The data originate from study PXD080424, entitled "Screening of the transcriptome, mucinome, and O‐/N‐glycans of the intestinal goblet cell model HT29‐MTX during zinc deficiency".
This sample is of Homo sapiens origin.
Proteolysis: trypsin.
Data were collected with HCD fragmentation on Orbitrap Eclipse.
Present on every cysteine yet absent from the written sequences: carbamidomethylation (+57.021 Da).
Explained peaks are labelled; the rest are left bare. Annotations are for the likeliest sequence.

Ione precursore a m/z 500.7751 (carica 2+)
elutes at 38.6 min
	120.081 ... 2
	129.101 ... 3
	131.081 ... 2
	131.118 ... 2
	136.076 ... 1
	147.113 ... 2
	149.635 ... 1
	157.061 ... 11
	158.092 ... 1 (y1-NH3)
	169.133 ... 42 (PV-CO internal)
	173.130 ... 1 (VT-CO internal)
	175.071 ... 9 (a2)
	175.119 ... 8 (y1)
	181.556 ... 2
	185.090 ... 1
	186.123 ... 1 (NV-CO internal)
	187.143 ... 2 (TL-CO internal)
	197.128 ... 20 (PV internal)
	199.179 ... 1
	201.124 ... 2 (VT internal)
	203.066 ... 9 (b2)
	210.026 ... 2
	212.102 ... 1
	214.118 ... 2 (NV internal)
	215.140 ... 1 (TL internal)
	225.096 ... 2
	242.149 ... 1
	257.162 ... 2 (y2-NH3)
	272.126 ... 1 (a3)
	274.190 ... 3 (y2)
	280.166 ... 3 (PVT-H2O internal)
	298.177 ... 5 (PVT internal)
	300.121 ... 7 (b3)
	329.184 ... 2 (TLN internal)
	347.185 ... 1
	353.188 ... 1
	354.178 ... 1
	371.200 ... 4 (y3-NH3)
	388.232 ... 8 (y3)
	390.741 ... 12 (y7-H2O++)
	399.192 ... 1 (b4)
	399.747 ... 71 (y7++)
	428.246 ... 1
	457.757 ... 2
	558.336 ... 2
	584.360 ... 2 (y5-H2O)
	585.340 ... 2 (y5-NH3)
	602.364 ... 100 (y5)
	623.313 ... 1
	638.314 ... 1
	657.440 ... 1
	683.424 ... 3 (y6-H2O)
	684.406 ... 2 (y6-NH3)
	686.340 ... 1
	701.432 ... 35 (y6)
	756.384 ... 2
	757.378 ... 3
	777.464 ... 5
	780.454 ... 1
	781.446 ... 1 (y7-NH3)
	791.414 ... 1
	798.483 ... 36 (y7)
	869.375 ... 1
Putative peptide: SDPVTLNVR (99%)
PTMs: none
Molecular formula: C42H73N13O15
From protein: Cell adhesion molecule CEACAM7 (CEACAM7, Q14002)
Position in protein: 227-235
Taxon: Homo sapiens
Residues the ladder does not order: S1-D2, T5-L6